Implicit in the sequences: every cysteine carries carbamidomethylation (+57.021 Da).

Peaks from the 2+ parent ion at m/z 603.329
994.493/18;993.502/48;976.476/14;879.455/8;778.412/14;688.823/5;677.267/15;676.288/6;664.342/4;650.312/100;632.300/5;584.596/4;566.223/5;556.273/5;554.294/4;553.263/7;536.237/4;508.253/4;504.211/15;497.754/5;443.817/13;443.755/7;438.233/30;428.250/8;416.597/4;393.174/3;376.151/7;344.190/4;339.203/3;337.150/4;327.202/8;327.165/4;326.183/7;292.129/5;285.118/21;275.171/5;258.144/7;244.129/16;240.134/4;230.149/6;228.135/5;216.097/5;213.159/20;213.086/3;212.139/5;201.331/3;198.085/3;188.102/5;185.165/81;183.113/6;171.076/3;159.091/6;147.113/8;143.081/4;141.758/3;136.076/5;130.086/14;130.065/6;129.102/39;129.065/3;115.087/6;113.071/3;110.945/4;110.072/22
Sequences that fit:
#1 VLNTKPDYQK	0.99
Mods: none; Elemental formula: C54H88N14O17; Theoretical neutral mass: 1204.6452 Da; Matched intensity: 69%; Bonds covered: 8 of 9; Protein: Kinetochore-associated protein DSN1 homolog (DSN1, Q9H410)
What each peak is: y1 +K at 147.113, y2 +Q at 275.171, y3 +Y at 438.233, y4 +D at 553.263, y5 +P at 650.312, y6 +K at 778.412, y7 +T at 879.455, y8 +N at 993.502, b2 +VL at 213.159, b3 +N at 327.202, b4 +T at 428.250, y1-H2O at 129.102, y1-NH3 at 130.086, y2-NH3 at 258.144, y4-NH3 at 536.237, y5-H2O at 632.300, y8-NH3 at 976.476, a2 at 185.165, int(NT-CO) at 188.102, int(NT-H2O) at 198.085, int(TK-H2O) at 212.139, int(PD) at 213.086, int(NT) at 216.097, int(LN) at 228.135, int(TK) at 230.149, int(YQ) at 292.129, int(NTK-H2O) at 326.183, int(NTK) at 344.190, int(PDY) at 376.151, int(PDYQ) at 504.211, Y immonium at 136.076

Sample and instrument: Source organism: Homo sapiens. The method of fragmentation was HCD.